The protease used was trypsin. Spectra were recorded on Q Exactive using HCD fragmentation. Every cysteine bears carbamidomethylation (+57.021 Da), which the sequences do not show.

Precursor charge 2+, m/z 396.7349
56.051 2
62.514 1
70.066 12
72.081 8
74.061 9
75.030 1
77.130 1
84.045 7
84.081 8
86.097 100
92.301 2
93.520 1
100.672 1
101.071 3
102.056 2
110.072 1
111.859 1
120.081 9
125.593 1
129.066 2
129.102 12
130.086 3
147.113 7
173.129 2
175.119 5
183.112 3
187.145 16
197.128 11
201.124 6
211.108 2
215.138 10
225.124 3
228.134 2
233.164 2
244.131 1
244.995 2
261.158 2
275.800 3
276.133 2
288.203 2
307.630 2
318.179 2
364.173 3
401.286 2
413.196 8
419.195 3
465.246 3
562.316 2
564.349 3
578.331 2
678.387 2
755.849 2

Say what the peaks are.
y1 +K 147.113 | y2 +N 261.158 | y3 +G 318.179 | y4 +F 465.246 | y5 +L 578.331 | b2 +LT 215.138 | y1-18 129.102 | y1-17 130.086 | y2-17 244.131 | b2-18 197.128 | a2 187.145 | imm(T) 74.061 | imm(K-17) 84.081 | imm(L/I) 86.097 | imm(F) 120.081

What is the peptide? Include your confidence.
LTLFGNK - secure

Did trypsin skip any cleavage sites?
The peptide contains none.